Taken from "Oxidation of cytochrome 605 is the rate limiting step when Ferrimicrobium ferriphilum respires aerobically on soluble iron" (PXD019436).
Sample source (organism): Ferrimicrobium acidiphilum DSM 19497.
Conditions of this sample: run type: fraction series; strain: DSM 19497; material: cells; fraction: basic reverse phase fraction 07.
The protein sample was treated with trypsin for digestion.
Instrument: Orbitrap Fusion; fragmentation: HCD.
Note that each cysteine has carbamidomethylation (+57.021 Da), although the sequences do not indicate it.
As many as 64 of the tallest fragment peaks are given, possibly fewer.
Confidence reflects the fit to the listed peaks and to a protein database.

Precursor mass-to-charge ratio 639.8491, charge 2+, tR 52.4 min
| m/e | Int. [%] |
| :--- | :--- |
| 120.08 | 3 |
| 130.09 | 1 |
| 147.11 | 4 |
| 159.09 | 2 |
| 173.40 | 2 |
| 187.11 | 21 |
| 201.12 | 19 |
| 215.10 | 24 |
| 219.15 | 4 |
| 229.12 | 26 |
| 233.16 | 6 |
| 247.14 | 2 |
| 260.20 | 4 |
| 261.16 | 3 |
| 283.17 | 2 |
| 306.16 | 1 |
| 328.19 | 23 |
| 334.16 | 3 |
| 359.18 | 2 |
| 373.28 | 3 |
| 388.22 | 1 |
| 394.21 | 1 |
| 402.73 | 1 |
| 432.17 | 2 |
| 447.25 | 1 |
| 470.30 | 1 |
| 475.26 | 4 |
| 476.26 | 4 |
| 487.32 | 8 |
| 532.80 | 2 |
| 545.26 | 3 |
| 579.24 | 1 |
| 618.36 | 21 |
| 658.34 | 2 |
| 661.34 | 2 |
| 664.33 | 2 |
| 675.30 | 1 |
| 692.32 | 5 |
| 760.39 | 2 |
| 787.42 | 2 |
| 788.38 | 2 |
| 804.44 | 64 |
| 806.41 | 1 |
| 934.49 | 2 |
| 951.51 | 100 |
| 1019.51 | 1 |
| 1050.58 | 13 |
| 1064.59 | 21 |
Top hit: DVIFWMNLLK
Certainty: 0.75
Close rivals: DLVFWMNLLK - 0.10
Measured neutral mass: 1277.684 Da
Peak labels (first sequence): 120.08 (F immonium) | 130.09 (y1-17) | 147.11 (y1) | 159.09 (W immonium) | 187.11 (a2) | 215.10 (b2) | 233.16 (int IF-28) | 260.20 (y2) | 261.16 (int IF) | 306.16 (int FW-28) | 328.19 (b3) | 334.16 (int FW) | 359.18 (int MNL) | 373.28 (y3) | 394.21 (y6-17^2) | 402.73 (y6^2) | 432.17 (int WMN) | 470.30 (y4-17) | 475.26 (b4) | 476.26 (y7^2) | 487.32 (y4) | 532.80 (y8^2) | 545.26 (int WMNL) | 579.24 (int FWMN) | 618.36 (y5) | 661.34 (b5) | 787.42 (y6-17) | 804.44 (y6) | 934.49 (y7-17) | 951.51 (y7) | 1019.51 (b8) | 1064.59 (y8)